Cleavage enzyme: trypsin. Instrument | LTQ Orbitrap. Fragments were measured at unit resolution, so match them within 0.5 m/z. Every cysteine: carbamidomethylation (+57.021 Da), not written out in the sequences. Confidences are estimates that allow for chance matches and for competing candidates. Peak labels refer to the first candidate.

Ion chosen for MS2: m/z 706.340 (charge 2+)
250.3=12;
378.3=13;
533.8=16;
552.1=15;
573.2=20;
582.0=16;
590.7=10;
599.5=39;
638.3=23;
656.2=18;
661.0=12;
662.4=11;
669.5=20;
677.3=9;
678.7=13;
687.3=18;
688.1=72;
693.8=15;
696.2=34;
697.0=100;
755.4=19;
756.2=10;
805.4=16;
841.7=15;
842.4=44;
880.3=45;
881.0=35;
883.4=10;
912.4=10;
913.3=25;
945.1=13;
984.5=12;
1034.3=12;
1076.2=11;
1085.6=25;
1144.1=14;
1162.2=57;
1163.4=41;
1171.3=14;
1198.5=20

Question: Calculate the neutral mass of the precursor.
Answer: Taking the proton mass 1.00728 off the m/z and then multiplying by 2 gives 1410.665 Da.

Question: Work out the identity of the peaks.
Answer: 250.3 (y2), 378.3 (y3), 552.1 (b5-H2O), 638.3 (y5), 697.0 (precursor-H2O++), 842.4 (y7), 913.3 (y8), 1034.3 (b9), 1162.2 (b10)

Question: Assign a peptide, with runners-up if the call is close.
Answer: TFSYAGFEMQPK[Label:13C(6)], almost certain, 99%

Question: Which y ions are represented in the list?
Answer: y2, y3, y5, y7 and y8.

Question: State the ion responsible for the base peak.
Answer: It is precursor-H2O++ at m/z 697.0: the whole peptide after loss of water.